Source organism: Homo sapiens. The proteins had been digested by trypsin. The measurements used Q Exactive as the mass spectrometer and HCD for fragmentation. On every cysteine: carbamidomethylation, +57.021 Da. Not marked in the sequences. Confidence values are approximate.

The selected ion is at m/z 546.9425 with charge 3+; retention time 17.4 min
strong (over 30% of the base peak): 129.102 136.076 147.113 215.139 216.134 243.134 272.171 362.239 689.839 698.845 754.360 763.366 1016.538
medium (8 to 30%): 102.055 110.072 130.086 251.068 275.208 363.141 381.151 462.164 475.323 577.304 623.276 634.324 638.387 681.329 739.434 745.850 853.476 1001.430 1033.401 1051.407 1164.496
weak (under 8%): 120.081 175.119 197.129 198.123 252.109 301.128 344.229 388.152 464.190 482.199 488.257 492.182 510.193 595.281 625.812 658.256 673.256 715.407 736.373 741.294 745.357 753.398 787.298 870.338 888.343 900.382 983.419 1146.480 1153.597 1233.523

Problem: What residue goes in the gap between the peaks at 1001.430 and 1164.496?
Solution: For a gap of 163.066, the match is tyrosine (Y), with residue mass 163.063.

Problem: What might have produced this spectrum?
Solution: LEENHYNTYISKK (0.99)

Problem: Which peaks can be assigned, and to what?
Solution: 102.055: E immonium, 110.072: H immonium, 129.102: y1-H2O, 130.086: y1-NH3, 136.076: Y immonium, 147.113: y1, 198.123: internal SK-H2O, 215.139: a2, 216.134: internal SK, 243.134: b2, 252.109: internal NH, 275.208: y2, 301.128: internal HY, 344.229: y3-H2O, 362.239: y3, 363.141: internal ENH-H2O, 381.151: internal ENH, 475.323: y4, 510.193: internal EENH, 577.304: y9 2+, 595.281: a5, 623.276: b5, 625.812: y10-NH3 2+, 634.324: y10 2+, 638.387: y5, 689.839: y11-H2O 2+, 698.845: y11 2+, 739.434: y6, 754.360: y12-H2O 2+, 763.366: y12 2+, 853.476: y7, 900.382: b7, 983.419: b8-H2O, 1001.430: b8, 1016.538: y8, 1146.480: b9-H2O, 1153.597: y9, 1164.496: b9

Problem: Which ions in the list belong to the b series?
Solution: b2, b5, b7, b8 and b9.

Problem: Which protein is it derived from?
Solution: Fibroblast growth factor 1 (FGF1, P05230), residues 104 to 116.